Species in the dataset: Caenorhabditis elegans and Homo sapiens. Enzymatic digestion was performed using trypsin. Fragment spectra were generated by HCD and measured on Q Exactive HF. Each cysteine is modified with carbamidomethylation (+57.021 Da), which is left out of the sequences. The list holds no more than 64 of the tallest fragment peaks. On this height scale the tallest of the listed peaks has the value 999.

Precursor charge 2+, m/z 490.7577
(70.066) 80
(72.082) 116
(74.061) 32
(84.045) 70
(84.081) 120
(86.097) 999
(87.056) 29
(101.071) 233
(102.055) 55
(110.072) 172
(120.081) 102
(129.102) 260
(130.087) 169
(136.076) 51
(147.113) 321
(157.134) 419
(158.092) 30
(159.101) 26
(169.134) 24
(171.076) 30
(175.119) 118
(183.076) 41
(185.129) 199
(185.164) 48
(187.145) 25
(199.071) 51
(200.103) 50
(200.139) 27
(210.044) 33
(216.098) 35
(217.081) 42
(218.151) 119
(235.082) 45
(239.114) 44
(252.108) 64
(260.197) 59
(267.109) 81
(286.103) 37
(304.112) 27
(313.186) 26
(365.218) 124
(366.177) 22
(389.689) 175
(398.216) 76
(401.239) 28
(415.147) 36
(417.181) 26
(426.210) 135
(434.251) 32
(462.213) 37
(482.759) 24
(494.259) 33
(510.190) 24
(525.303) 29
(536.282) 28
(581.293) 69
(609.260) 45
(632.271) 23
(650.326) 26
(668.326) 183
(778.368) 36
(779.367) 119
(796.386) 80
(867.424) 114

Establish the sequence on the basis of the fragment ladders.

From precursor m/z 490.7577 and charge 2+, the neutral mass comes to 979.501 Da.

y series | from C-terminus | start H2O + H+ (19.018):
y1 147.113: +128.095 = K
y2 218.151: +71.038 = A
y3 365.218: +147.067 = F
y4 494.259: +129.041 = E
y5 581.293: +87.034 = S
y6 668.326: +87.033 = S
y7 796.386: +128.060 = Q
y8 867.424: +71.038 = A
What remains between the final y ion and the whole peptide (MH+)? 113.08 = L/I

The b ladder begins at 1.007 (a proton) and is read from the N-terminus:
b2 185.129: +184.122 = possibly A + L/I (order not shown)
b3 313.186: +128.057 = Q

The peptide in the match is LAQSSEFAK, at 979.497 Da by calculation. Caveat: nothing in these steps tells L from I.

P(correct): 0.99
Annotated peaks: 86.097 immonium L/I, 157.134 a2, 147.113 y1, 129.102 y1-H2O, 101.071 immonium Q, 185.129 b2, 668.326 y6, 389.689 y7-H2O^2, 130.087 y1-NH3, 365.218 y3, 84.081 immonium K-NH3, 218.151 y2, 779.367 y7-NH3, 867.424 y8, 120.081 immonium F, 796.386 y7, 84.045 immonium E-H2O, 581.293 y5, 102.055 immonium E, 199.071 internal SE-H2O, 200.103 internal AQ, 217.081 internal SE, 286.103 internal SSE-H2O, 778.368 y7-H2O, 216.098 internal QS, 494.259 y4, 304.112 internal SSE, 200.139 y2-H2O, 313.186 b3